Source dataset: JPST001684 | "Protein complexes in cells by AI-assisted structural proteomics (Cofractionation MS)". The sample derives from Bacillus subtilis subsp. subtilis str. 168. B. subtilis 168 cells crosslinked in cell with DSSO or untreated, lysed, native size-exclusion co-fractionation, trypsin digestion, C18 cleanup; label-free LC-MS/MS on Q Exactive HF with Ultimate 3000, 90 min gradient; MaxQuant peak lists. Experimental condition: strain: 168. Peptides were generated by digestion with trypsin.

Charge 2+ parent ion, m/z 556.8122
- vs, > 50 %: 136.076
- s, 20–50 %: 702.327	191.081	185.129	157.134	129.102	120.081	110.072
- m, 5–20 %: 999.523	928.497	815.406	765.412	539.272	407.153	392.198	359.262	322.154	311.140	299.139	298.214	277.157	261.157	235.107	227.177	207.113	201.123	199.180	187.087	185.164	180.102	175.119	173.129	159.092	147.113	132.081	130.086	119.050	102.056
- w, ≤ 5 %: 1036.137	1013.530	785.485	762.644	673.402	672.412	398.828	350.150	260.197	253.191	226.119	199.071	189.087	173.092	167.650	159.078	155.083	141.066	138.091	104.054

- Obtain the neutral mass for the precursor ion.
  The neutral mass is 1111.610 Da, from (m/z − 1.00728) × 2.

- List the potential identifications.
  #1 IALIYFMNK [0.99]

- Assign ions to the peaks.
  104.05 [immonium M] | 120.08 [immonium F] | 129.10 [y(1)-H2O] | 130.09 [y(1)-NH3] | 136.08 [immonium Y] | 147.11 [y(1)] | 157.13 [a(2)] | 185.13 [b(2)] | 199.18 [LI-CO internal] | 227.18 [LI internal] | 261.16 [y(2)] | 277.16 [IY internal] | 298.21 [b(3)] | 311.14 [YF internal] | 392.20 [y(3)] | 539.27 [y(4)] | 702.33 [y(5)] | 815.41 [y(6)] | 928.50 [y(7)] | 999.52 [y(8)]

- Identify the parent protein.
  Putative gamma-glutamylcyclotransferase YkqA (ykqA, P39759), residues 93 to 101.

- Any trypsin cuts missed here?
  Missed sites: 0.